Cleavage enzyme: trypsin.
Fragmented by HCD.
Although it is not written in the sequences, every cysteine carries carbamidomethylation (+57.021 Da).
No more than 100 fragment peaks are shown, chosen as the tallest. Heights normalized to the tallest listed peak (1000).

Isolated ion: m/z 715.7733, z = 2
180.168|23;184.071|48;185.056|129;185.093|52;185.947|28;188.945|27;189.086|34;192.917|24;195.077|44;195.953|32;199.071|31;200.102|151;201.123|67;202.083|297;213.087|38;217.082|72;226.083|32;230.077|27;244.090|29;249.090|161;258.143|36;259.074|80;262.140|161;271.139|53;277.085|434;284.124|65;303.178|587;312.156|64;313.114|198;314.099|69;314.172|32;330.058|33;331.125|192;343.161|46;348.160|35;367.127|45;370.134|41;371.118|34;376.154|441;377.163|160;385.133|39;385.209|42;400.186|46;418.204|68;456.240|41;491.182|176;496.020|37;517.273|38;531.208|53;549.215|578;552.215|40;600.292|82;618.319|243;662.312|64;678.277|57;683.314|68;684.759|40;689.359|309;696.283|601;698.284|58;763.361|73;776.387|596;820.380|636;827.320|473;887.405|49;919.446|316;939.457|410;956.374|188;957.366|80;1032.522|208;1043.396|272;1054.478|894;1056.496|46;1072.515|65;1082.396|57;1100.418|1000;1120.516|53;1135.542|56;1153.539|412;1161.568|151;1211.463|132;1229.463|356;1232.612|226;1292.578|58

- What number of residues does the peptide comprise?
  A total of 13 residues.

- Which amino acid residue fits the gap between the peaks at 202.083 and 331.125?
  The difference is 129.042, which corresponds to glutamine (Q) with deamidation, residue mass 129.043.

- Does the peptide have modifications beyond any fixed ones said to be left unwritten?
  Yes, it has deamidation on Q3.

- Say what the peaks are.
  y2 +DK at 262.140 | y3 +D at 377.163 | y5 +GD at 549.215 | y6 +F at 696.283 | y7 +M at 827.320 | y8 +E at 956.374 | y9 +S at 1043.396 | y10 +G at 1100.418 | y11 +Q[Deamidated] at 1229.463 | b2 +NS at 202.083 | b3 +Q[Deamidated] at 331.125 | y5-H2O at 531.208 | y6-H2O at 678.277 | b2-H2O at 184.071 | b2-NH3 at 185.056 | b3-H2O at 313.114 | b3-NH3 at 314.099 | b4-H2O at 370.134 | b4-NH3 at 371.118

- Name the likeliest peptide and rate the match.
  NSQ[Deamidated]GSEMFGDDDK
P(correct): 99%